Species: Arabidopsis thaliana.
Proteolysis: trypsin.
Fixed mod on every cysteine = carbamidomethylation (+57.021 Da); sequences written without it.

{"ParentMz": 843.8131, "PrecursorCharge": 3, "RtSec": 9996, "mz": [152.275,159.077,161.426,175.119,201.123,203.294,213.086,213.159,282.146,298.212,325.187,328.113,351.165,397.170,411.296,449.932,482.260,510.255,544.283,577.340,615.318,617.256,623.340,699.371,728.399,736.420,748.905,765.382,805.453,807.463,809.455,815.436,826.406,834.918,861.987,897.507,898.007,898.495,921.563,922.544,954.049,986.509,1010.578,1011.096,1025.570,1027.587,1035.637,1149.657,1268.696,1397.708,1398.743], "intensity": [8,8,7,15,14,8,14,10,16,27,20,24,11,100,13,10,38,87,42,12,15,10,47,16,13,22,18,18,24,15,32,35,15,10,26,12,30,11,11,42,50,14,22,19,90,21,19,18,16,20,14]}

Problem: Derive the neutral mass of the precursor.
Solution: 2528.417 Da [(m/z − 1.00728) × 3].

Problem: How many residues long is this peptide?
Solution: The peptide is 24 residues long.

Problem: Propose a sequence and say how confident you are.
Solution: [-17.0265]-QGLDLLLAILVEDKPISLAPNSAR
Confidence in the match: near certain
Other candidates: none in contention

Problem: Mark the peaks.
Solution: 175.12 -> y(1), 544.28 -> y(5), 615.32 -> y(6), 728.40 -> y(7), 815.44 -> y(8), 1025.57 -> y(10), 577.34 -> y(11)^2, 1268.70 -> y(12), 699.37 -> y(13)^2, 748.91 -> y(14)^2, 805.45 -> y(15)^2, 861.99 -> y(16)^2, 897.51 -> y(17)^2, 954.05 -> y(18)^2, 282.15 -> b(3), 397.17 -> b(4), 510.26 -> b(5), 623.34 -> b(6), 736.42 -> b(7), 807.46 -> b(8), 482.26 -> a(5), 159.08 -> SA internal, 201.12 -> IS internal, 213.16 -> LV internal, 298.21 -> LLA internal, 411.30 -> LLLA internal

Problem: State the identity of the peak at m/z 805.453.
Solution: The peak at m/z 805.453 belongs to y(15)^2, i.e. the last 15 residues (LVEDKPISLAPNSAR), charge 2+.

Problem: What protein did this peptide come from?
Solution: Uncharacterized protein (C24_LOCUS7997, A0A5S9WZ03), residues 2497 to 2520 (shared; other genes: 4).